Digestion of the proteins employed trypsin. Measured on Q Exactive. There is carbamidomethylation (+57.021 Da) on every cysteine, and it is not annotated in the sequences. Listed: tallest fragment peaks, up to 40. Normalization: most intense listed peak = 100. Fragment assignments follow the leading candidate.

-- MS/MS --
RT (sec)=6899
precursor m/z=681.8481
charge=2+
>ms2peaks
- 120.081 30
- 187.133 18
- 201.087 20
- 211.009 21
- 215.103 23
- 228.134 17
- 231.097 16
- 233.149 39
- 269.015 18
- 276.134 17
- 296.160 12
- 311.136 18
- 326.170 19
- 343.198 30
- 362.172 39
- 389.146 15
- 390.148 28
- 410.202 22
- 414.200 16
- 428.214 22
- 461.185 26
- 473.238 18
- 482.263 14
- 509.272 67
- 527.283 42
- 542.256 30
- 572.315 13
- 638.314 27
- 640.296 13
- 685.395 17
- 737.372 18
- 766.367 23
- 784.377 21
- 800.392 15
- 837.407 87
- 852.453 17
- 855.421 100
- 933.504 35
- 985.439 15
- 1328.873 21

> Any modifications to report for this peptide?
No, nothing to report.

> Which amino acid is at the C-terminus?
Leucine or isoleucine, L/I.

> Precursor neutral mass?
Result 1361.682 Da; calc: (m/z − 1.00728) × 2.

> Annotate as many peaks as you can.
y2 233.15, b2 201.09, b4 428.21, b5 527.28, b7 784.38, b8 855.42, y3-H2O 343.20, b3-H2O 296.16, b4-H2O 410.20, b5-H2O 509.27, b6-H2O 638.31, b7-H2O 766.37, b8-H2O 837.41, internal IN 228.13, internal FQ 276.13, immonium F 120.08

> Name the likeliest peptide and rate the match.
EAINVEQAFQTI
Estimated probability: 0.99

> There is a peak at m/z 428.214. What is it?
That's b4 at m/z 428.214, in other words the first 4 residues (EAIN), charge 1+.

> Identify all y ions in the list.
y2.

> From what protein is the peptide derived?
Ras-related protein Rab-7a (RAB7A, P51149), residues 158 to 169.

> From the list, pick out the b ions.
b2, b4, b5, b7 and b8.